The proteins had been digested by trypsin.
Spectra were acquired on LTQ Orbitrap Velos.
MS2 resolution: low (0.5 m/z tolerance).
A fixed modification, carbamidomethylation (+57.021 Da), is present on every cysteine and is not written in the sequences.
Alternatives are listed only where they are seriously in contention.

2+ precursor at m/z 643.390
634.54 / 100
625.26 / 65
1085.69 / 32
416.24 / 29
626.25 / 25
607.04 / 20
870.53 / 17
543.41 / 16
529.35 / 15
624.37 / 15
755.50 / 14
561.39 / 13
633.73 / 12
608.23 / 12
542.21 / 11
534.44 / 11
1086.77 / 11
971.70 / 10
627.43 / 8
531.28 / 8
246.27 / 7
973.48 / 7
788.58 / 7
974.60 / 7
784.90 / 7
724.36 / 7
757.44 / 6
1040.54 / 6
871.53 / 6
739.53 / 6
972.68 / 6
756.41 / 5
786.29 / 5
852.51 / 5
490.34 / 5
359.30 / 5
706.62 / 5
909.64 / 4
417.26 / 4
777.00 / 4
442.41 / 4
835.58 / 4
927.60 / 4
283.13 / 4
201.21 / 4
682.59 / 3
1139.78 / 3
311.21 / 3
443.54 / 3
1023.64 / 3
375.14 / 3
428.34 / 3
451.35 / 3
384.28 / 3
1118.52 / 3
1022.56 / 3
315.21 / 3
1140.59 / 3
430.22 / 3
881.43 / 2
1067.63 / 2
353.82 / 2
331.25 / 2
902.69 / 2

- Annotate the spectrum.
  246.27 is y2+, 359.30 is y3+, 529.35 is y5+, 755.50 is y7+, 971.70 is y9+, 1085.69 is y10+, 543.41 is y10++, 201.21 is b2+, 315.21 is b3+, 531.28 is b5+, 757.44 is b7+, 927.60 is b9+, 1040.54 is b10+, 1139.78 is b11+, 1067.63 is y10-H2O+, 534.44 is y10-H2O++, 739.53 is b7-H2O+, 909.64 is b9-H2O+, 1022.56 is b10-H2O+, 1023.64 is b10-NH3+, 416.24 is b4+ or y4+, 870.53 is b8+ or y8+, 634.54 is precursor-H2O++, 756.41 is y7+ isotope, 972.68 is y9+ isotope, 1086.77 is y10+ isotope, 1140.59 is b11+ isotope

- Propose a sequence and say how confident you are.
  SLNTDILLGLVK - 0.99

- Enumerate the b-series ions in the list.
  b2, b3, b5, b7, b9, b10 and b11.